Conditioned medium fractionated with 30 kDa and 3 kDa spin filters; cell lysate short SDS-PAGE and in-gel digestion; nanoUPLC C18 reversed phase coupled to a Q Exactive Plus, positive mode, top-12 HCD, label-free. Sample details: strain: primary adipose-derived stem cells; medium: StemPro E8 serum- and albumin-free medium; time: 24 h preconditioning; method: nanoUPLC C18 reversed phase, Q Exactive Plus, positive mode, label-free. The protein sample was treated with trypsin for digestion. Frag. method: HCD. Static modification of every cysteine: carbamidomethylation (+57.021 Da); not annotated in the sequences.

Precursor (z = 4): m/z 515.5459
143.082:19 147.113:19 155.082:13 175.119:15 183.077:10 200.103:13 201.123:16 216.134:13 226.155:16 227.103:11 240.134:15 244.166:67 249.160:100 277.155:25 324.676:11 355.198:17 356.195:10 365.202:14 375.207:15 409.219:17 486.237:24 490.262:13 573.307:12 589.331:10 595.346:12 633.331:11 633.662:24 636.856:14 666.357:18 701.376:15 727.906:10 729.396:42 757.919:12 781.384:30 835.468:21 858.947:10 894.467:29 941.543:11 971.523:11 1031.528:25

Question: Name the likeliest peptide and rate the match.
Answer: LYLSKNQLKELPEKMPK
Match confidence: confident, 99%
Other possibilities: n/a

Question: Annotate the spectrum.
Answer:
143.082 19 none
147.113 19 y1
155.082 13 none
175.119 15 none
183.077 10 none
200.103 13 none
201.123 16 LS internal
216.134 13 SK internal
226.155 16 y2-H2O
227.103 11 PE internal
240.134 15 none
244.166 67 y2
249.160 100 a2
277.155 25 b2
324.676 11 none
355.198 17 PEK internal
356.195 10 y6-H2O(2+)
365.202 14 y6(2+)
375.207 15 y3
409.219 17 none
486.237 24 PEKM internal
490.262 13 none
573.307 12 none
589.331 10 none
595.346 12 none
633.331 11 none
633.662 24 none
636.856 14 none
666.357 18 none
701.376 15 none
727.906 10 y12(2+)
729.396 42 y6
757.919 12 none
781.384 30 none
835.468 21 y14(2+)
858.947 10 none
894.467 29 none
941.543 11 none
971.523 11 y8
1031.528 25 none

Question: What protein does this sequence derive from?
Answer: Decorin (DCN, P07585), residues 134 to 150.

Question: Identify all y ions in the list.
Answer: y1, y2, y3, y6, y8, y12 and y14.

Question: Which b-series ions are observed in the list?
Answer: b2.

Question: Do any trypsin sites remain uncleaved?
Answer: 3, namely after K5, K9 and K14.